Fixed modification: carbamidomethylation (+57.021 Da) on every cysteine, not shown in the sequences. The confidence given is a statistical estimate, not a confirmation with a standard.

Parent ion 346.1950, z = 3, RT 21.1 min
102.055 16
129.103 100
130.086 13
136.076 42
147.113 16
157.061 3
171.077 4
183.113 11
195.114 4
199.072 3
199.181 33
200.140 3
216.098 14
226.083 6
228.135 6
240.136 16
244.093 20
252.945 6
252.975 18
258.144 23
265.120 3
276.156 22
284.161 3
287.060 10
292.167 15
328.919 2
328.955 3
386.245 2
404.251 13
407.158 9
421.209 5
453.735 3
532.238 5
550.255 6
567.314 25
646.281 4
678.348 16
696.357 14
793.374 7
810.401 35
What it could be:
#1 LINEYKEK (0.99)
Elemental formula: C47H77N11O15
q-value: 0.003
Observed mass: 1035.563 Da
Annotated peaks: 102.055 -> imm E, 129.103 -> y1-H2O, 130.086 -> y1-NH3, 136.076 -> imm Y, 147.113 -> y1, 199.181 -> a2, 200.140 -> internal IN-CO, 216.098 -> internal NE-CO, 226.083 -> internal NE-H2O, 228.135 -> internal IN, 244.093 -> internal NE, 258.144 -> y2-H2O, 276.156 -> y2, 284.161 -> y4++, 292.167 -> internal YK, 404.251 -> y3, 407.158 -> internal NEY, 421.209 -> internal EYK, 453.735 -> y7-NH3++, 550.255 -> internal EYKE, 567.314 -> y4, 678.348 -> y5-H2O, 696.357 -> y5, 793.374 -> y6-NH3, 810.401 -> y6

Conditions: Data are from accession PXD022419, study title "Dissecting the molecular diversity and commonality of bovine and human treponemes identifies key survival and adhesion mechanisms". Digestion protease: trypsin. The mass spectrometer was Q Exactive.